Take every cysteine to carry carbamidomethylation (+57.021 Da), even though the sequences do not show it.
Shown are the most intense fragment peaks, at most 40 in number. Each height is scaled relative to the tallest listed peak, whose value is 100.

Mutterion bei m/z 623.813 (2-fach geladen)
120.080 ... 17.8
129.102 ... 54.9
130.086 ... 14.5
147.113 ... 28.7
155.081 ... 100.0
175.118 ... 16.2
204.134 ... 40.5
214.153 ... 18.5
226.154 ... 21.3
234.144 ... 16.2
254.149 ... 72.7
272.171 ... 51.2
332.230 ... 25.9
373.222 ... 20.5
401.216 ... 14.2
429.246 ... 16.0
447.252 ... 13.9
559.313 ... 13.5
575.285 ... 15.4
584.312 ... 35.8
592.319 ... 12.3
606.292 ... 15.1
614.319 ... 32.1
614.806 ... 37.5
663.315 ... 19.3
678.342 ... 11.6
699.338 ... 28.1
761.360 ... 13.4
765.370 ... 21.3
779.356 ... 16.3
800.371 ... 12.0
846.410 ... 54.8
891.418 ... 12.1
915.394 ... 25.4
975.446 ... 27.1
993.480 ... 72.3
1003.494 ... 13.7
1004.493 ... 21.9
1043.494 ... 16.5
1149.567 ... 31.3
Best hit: PGVFFDHDKGK
Reliability: 99%
Alternatives: none
Molecular formula: C58H83N15O16
Share of listed intensity explained: 72%
Cleavages seen: 10 of 10
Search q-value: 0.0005
Interpreted peaks: 120.080 is Imm-F; 129.102 is y1-H2O; 130.086 is y1-NH3; 147.113 is y1; 155.081 is b2; 204.134 is y2; 226.154 is a3; 254.149 is b3; 332.230 is y3; 373.222 is a4; 401.216 is b4; 429.246 is y4-H2O; 447.252 is y4; 575.285 is y10^2; 584.312 is y5; 614.806 is precursor-H2O^2; 663.315 is b6; 699.338 is y6; 800.371 is b7; 846.410 is y7; 915.394 is b8; 993.480 is y8; 1043.494 is b9; 1149.567 is y10

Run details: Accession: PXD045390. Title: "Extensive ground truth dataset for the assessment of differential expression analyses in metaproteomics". The proteins were cleaved with trypsin. Precursors were fragmented using HCD; instrument: Orbitrap Exploris 480.